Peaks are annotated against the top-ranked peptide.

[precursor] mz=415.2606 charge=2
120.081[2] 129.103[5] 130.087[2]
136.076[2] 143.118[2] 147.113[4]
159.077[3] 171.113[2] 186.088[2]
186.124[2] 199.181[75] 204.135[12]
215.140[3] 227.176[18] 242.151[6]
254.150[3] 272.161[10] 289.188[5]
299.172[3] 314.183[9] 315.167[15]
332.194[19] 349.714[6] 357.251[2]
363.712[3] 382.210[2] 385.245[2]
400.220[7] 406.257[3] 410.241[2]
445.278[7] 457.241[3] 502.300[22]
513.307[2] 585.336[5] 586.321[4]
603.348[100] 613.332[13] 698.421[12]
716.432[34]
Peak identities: 147.11 = y1 +K, 204.14 = y2 +G, 332.19 = y3 +Q, 445.28 = y4 +L, 502.30 = y5 +G, 603.35 = y6 +T, 716.43 = y7 +L, 227.18 = b2 +IL, 385.25 = b4 +TG, 129.10 = y1-H2O, 130.09 = y1-NH3, 186.12 = y2-H2O, 314.18 = y3-H2O, 315.17 = y3-NH3, 585.34 = y6-H2O, 586.32 = y6-NH3, 698.42 = y7-H2O, 349.71 = y7-H2O^2, 199.18 = a2, 357.25 = a4, 406.26 = parent-H2O^2, 143.12 = int GL-CO, 159.08 = int TG, 171.11 = int GL, 186.09 = int QG, 215.14 = int LT, 242.15 = int LQ, 254.15 = int LTG-H2O, 272.16 = int LTG, 299.17 = int GLQ, 400.22 = int TGLQ
Candidate peptides:
#1 ILTGLQGK [99%]
Molecular formula: C37H68N10O11
Calculated monoisotopic mass: 828.5069 Da
Precursor error: -0.3 ppm
Matched intensity: 92%
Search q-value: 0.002
Neutral mass: 828.507 Da
Cleavage: one end was not made by the enzyme
Order not shown by the fragments: none

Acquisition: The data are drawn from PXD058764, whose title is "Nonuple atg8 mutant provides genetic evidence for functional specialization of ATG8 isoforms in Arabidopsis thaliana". The specimen is from Arabidopsis thaliana. The sample: strain: Col-0; material: seedlings, 7-day-old; extract: streptavidin pull-down of biotinylated proteins, on-bead trypsin digest. The proteins underwent trypsin digestion. Run on Orbitrap Exploris 480, fragmented with HCD.